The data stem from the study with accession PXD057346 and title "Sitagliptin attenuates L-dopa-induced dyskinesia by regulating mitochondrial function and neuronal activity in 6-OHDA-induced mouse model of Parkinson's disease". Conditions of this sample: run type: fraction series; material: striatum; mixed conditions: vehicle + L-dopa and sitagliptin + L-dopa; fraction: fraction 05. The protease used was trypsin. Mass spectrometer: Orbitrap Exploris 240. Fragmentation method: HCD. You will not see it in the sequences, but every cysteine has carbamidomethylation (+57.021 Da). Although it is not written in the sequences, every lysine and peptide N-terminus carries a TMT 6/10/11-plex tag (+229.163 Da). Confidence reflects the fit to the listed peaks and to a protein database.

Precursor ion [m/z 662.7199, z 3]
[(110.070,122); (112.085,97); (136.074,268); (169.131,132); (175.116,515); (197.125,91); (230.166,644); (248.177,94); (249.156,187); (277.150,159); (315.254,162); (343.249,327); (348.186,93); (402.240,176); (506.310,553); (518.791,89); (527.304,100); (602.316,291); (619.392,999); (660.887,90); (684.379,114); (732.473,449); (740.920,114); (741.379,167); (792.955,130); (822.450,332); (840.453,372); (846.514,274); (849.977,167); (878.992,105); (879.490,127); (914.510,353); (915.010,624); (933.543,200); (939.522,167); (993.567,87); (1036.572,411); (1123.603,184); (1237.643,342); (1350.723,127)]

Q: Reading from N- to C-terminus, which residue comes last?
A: Arginine, R.

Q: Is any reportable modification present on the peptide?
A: The answer is no.

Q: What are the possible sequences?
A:
* LYLINSPVVRAENLR [99%]

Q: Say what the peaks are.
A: imm(R-NH3) 112.085, imm(Y) 136.074, int(PV-CO) 169.131, y1 175.116, int(PV) 197.125, whole tag 230.166, int(YL-CO) 249.156, int(YL) 277.150, a1 315.254, b1 343.249, y3 402.240, b2 506.310, y9-NH3 2+ 518.791, y9 2+ 527.304, y5 602.316, b3 619.392, y12 2+ 684.379, b4 732.473, y13 2+ 740.920, b12 2+ 792.955, y14 2+ 822.450, y7-NH3 840.453, b5 846.514, b13 2+ 849.977, b6 933.543, y8-NH3 939.522, precursor 2+ 993.567, y9-NH3 1036.572, y10-NH3 1123.603, y11-NH3 1237.643, y12-NH3 1350.723

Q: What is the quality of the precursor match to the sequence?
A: m/z calculated: 662.7281. Resulting error: -12.4 ppm.

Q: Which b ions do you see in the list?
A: b1, b2, b3, b4, b5, b6, b12 and b13.